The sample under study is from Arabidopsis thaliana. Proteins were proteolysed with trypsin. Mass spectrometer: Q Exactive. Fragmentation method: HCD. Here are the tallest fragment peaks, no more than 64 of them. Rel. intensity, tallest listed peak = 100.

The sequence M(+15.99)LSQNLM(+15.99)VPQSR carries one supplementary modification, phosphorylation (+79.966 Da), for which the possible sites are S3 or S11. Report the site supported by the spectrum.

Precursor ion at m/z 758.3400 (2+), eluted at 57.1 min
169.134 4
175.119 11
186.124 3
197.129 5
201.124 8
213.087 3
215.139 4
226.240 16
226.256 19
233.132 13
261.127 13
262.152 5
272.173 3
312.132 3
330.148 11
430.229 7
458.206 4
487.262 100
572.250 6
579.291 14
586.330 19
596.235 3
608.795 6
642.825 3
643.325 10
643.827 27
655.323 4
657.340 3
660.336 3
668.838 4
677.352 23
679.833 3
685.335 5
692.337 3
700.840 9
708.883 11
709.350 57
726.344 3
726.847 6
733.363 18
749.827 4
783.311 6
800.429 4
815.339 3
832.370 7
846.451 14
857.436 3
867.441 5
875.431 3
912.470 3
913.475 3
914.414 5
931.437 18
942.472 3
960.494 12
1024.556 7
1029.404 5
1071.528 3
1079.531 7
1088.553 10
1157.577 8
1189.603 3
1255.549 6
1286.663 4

y4 at 487.262, y5 at 586.330 and y6 at 733.363: consistent with S3, not with S11. Modification site S3, peptide M(+15.99)LS(+79.97)QNLM(+15.99)VPQSR.

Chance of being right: 0.99
Explained peaks:
y1 175.119
b2-CH4SO 197.129
a2 233.132
b2 261.127
y2 262.152
b3-H3PO4 330.148
b4-H3PO4 458.206
y4 487.262
b5-H3PO4 572.250
y10-H3PO4++ 579.291
y5 586.330
b6-H3PO4 685.335
prec-H3PO4++ 709.350
prec-CH4SO++ 726.344
y6 733.363
prec-NH3++ 749.827
b6 783.311
b7-H3PO4 832.370
y7 846.451
b8-H3PO4 931.437
y8 960.494
y9-CH4SO 1024.556
y9-NH3 1071.528
y9 1088.553
y10-H3PO4 1157.577
y10 1255.549